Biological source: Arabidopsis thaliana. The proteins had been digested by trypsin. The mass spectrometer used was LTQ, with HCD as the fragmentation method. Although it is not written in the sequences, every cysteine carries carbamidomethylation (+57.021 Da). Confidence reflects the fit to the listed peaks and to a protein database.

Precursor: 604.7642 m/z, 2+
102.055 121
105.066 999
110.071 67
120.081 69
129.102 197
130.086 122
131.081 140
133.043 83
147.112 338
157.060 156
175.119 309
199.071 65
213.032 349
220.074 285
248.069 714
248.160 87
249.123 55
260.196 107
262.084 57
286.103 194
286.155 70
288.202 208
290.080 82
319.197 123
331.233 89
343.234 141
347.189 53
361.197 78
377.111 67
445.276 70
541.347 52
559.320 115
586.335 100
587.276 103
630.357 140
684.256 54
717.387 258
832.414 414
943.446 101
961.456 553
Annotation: b2 248.069 | y9 961.456 | y8 832.414 | y1 147.112 | a2 220.074 | y7 717.387 | y1-H2O 129.102 | y6 630.357 | y1-NH3 130.086 | imm E 102.055 | y5 559.320 | y2 260.196 | y9-H2O 943.446 | y3 331.233 | imm C(cam) 133.043 | int(CE) 290.080 | y4 445.276 | b3 377.111 | int(CE-CO) 262.084
Assignment: SCEDSANNAIK, probability 99%
Theoretical neutral mass: 1207.5139 Da | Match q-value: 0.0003 | Precursor neutral mass: 1207.514 Da | Cleavage: one end was not made by the enzyme | Order not shown by the fragments: S1-C2